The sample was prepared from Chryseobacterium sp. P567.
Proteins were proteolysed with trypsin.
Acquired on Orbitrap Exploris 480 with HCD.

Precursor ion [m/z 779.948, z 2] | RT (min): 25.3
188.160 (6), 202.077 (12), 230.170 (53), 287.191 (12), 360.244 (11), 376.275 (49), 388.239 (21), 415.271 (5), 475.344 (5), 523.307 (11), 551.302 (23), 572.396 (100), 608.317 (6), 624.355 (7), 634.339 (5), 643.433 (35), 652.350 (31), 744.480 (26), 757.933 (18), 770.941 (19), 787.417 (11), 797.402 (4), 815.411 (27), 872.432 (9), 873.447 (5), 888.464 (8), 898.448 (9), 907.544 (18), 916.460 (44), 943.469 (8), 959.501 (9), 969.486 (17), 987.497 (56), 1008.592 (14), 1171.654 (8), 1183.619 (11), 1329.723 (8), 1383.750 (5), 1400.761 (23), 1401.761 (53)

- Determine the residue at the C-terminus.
  Lysine, symbol K.

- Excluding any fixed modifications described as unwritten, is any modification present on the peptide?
  The answer is yes: a TMT 6/10/11-plex tag on the N-terminus and a TMT 6/10/11-plex tag on K10.

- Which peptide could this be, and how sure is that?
  (tmt)-GTYTYTAPVK(tmt)
Probability correct: 99%

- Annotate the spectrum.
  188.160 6 ?
202.077 12 ?
230.170 53 intact tag
287.191 12 b1
360.244 11 a2
376.275 49 y1
388.239 21 b2
415.271 5 ?
475.344 5 y2
523.307 11 a3
551.302 23 b3
572.396 100 y3
608.317 6 ?
624.355 7 a4
634.339 5 b4-18
643.433 35 y4
652.350 31 b4
744.480 26 y5
757.933 18 ?
770.941 19 p-18^2
787.417 11 a5
797.402 4 b5-18
815.411 27 b5
872.432 9 ?
873.447 5 ?
888.464 8 a6
898.448 9 b6-18
907.544 18 y6
916.460 44 b6
943.469 8 ?
959.501 9 a7
969.486 17 b7-18
987.497 56 b7
1008.592 14 y7
1171.654 8 y8
1183.619 11 b9
1329.723 8 ?
1383.750 5 ?
1400.761 23 ?
1401.761 53 ?

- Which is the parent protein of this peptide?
  Gliding motility lipoprotein GldK (gldK, A0AAD0YZ93, Chryseobacterium indologenes), residues 366 to 375; the same sequence is also encoded elsewhere (other genes: 2).

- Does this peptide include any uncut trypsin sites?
  Missed cleavages: none.

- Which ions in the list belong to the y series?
  y1, y2, y3, y4, y5, y6, y7 and y8.